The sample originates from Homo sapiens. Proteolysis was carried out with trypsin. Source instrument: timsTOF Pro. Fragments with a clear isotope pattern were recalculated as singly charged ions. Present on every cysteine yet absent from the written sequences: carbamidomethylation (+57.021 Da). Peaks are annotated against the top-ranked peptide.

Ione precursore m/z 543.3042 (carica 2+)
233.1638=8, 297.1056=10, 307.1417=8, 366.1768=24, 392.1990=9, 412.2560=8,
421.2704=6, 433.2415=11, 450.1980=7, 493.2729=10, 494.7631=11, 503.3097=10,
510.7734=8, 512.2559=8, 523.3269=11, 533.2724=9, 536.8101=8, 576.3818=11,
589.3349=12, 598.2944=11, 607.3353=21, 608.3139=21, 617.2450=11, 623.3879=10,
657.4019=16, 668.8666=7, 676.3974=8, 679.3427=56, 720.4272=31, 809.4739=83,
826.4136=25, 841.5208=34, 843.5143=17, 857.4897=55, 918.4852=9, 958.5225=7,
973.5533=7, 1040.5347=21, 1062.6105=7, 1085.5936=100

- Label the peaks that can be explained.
  - b6, 679.34
- y7, 857.49
- y6, 720.43
- b7, 826.41
- b3, 366.18
- y5, 607.34
- b5, 608.31
- y5-H2O, 589.33

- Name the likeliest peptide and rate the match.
  1. DLHLEAFLK (0.99)

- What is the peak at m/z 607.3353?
  Assignment for m/z 607.3353: y5, i.e. the last 5 residues (EAFLK), charge 1+.

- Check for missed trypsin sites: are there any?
  Count: 0.

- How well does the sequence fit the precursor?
  By calculation the m/z is 543.3031, which means an error of +2.0 ppm.